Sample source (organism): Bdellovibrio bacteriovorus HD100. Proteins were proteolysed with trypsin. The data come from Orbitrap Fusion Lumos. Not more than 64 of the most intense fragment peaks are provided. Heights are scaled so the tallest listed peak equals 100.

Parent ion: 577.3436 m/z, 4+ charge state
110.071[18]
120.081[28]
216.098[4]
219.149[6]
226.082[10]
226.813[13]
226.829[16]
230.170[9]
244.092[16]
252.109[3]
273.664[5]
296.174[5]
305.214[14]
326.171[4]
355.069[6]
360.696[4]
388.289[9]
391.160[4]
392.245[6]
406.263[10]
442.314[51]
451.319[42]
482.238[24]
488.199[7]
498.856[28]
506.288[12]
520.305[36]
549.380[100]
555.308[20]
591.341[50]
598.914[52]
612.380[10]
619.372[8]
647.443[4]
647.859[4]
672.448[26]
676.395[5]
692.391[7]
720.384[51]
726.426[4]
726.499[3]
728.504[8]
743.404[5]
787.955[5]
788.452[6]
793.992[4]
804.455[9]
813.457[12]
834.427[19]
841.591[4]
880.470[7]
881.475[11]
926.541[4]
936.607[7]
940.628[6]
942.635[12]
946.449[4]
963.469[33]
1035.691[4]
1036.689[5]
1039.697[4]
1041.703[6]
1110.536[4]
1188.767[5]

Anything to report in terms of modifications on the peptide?
Yes, the following: a TMTpro tag on the N-terminus, a TMTpro tag on K11 and a TMTpro tag on K12.

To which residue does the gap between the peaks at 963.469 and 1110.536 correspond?
The residue mass of phenylalanine (F) is 147.068, which matches the gap of 147.067.

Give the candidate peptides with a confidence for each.
[TMTpro]-TNAENEFVTIK[TMTpro]K[TMTpro]
Conf.: 99%

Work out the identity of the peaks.
549.380 is y4²⁺, 598.914 is y5²⁺, 720.384 is b4, 442.314 is y2²⁺, 591.341 is b3, 451.319 is y1, 520.305 is b2, 963.469 is b6, 120.081 is imm F, 498.856 is y3²⁺, 672.448 is y6²⁺, 834.427 is b5, 244.092 is internal EN, 305.214 is whole tag, 226.082 is internal EN-H2O, 406.263 is b1, 692.391 is a4, 216.098 is internal EN-CO, 793.992 is y8²⁺, 647.443 is internal TIK[TMTpro], 946.449 is b6-NH3, 391.160 is internal NEF, 1110.536 is b7
Probable second peptide in the scan: [TMTpro]-NSIGQLSNPVQIR, charge 3, m/z 577.33; its peaks: 506.288 is b2, 612.380 is y5, 619.372 is b3, 676.395 is b4, 726.426 is y6, 804.455 is b5, 813.457 is y7, 926.541 is y8